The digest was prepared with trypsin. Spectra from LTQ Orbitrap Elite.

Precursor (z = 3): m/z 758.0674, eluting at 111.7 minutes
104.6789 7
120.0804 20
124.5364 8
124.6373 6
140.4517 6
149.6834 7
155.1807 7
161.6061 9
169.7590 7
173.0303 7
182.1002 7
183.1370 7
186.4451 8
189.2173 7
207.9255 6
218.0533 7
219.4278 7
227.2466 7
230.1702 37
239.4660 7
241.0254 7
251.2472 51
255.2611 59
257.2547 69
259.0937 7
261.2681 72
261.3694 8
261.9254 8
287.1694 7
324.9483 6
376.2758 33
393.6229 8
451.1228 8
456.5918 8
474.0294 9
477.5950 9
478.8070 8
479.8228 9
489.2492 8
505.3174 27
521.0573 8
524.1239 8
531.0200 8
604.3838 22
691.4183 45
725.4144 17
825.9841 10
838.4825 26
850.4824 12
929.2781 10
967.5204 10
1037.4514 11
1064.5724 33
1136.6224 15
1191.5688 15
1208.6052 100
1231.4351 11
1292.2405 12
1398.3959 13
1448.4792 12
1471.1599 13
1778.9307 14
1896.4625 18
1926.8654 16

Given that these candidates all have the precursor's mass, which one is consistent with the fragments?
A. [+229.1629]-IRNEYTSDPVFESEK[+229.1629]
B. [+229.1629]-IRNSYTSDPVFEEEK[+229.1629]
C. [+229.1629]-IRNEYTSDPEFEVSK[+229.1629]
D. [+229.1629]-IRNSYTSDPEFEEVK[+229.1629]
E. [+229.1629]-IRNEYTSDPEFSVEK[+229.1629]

Choice E, [+229.1629]-IRNEYTSDPEFSVEK[+229.1629].

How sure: 0.99
Identified fragments: 376.2758 [y1] | 505.3174 [y2] | 604.3838 [y3] | 691.4183 [y4] | 838.4825 [y5] | 967.5204 [y6] | 1064.5724 [y7] | 1208.6052 [b8] | 725.4144 [b4-NH3] | 1191.5688 [b8-NH3] | 120.0804 [imm F] | 230.1702 [cleaved tag]